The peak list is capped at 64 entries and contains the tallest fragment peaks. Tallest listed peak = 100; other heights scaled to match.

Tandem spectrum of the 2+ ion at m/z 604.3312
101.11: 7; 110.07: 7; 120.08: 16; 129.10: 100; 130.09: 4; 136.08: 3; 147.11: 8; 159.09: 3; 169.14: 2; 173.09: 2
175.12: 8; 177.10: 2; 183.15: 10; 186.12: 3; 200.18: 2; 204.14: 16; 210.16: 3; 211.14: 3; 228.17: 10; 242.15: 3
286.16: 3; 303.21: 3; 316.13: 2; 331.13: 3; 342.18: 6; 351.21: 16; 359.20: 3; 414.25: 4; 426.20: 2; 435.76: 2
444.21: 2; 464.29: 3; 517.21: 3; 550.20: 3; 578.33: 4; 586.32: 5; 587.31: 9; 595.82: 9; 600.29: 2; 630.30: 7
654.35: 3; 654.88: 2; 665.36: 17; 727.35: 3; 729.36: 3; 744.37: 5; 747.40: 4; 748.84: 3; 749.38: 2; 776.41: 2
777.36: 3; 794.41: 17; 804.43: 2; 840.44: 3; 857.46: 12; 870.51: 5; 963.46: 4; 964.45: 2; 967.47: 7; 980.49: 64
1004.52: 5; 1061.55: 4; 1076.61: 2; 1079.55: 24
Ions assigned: {"a1+": 101.11, "immonium F": 120.08, "y1-H2O+": 129.10, "y1-NH3+": 130.09, "y1+": 147.11, "immonium W": 159.09, "y2-H2O+": 186.12, "a2+": 200.18, "y2+": 204.14, "b2-H2O+": 210.16, "b2-NH3+": 211.14, "b2+": 228.17, "internal VW": 286.16, "internal WE": 316.13, "y3+": 351.21, "b3+": 414.25, "internal ESNI": 444.21, "y4+": 464.29, "internal WESN": 517.21, "y5+": 578.33, "p-NH3++": 595.82, "y6+": 665.36, "b6-NH3+": 727.35, "b6+": 744.37, "y7+": 794.41, "b7-NH3+": 840.44, "b7+": 857.46, "y8-NH3+": 963.46, "y8+": 980.49, "b8+": 1004.52, "b9+": 1061.55, "y9+": 1079.55}
Candidates: {"KVWESNIFGK": "almost certain"}
Chemical formula: C57H86N14O15; Share of listed intensity explained: 76%; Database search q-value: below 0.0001; Protein: Stage IV sporulation protein A (DEACI_2607, A0A8S0Y3G1); Protein's organism: Acididesulfobacillus acetoxydans; Observed mass: 1206.648 Da; Residues whose order the peaks leave open: none

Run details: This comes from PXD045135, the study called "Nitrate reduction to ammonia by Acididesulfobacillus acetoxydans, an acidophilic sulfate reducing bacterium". Taxon: Acididesulfobacillus acetoxydans. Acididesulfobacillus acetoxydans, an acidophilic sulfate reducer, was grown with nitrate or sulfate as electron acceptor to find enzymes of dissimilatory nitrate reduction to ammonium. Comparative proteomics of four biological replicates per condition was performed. Cells sonicated, proteins reduced, alkylated, captured by protein aggregation capture, trypsin digested, C8 cleanup; nanoLC EASY-nLC1000 C18 50 min gradient, Orbitrap Exploris 480 DDA, MaxQuant LFQ. Sample conditions: strain: DSM 29876; material: cells; medium: anoxic basal medium with glycerol and yeast extract; time: mid-exponential phase; treatment: sulfate as electron acceptor (20 mM sulfate). For digestion, trypsin was used. Instrument and fragmentation method: Orbitrap Exploris 480, HCD.